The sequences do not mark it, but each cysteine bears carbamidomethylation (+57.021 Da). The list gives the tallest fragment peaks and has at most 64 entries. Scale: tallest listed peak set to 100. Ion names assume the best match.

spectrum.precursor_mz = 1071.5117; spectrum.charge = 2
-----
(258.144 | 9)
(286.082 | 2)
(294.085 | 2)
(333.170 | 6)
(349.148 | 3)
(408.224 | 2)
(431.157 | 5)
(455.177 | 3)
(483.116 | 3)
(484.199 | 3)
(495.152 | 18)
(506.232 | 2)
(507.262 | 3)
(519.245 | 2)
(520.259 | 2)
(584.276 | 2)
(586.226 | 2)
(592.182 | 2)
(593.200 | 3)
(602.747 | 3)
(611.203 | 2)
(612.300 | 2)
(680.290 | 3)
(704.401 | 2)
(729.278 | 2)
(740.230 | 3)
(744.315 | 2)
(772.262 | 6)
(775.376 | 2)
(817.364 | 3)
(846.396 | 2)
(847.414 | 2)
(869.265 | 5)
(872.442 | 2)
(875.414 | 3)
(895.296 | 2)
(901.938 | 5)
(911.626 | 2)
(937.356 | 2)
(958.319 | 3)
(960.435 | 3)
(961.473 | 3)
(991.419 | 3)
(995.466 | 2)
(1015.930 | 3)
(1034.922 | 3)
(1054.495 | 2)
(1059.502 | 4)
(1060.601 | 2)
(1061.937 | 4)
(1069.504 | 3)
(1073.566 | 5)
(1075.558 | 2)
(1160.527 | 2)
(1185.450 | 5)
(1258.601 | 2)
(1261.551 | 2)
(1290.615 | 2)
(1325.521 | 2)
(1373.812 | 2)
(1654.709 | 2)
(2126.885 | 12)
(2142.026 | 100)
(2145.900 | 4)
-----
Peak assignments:
m/z 258.14: y2-H2O
m/z 455.18: b4
m/z 680.29: b6-H2O
m/z 875.41: b15-H2O^2
m/z 901.94: y15^2
m/z 1073.57: y9
m/z 1654.71: b14
m/z 2142.03: prec
Proposed peptides:
1. [Gln->pyro-Glu]-QLDDKDEEINQQSQLVEK: 60%
2. something else: 40%
Measured neutral mass: 2141.009 Da

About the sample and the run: The sample was sourced from Mus musculus. The sample: material: sperm from caudal epididymis; time: 8 weeks old; multiplexed genotypes: Tmem232 knockout and wild type. Proteolytic enzyme: trypsin. The mass spectrometer was timsTOF Pro. Peaks come from MaxQuant's processed lists, in which most multiply charged fragments are given as 1+.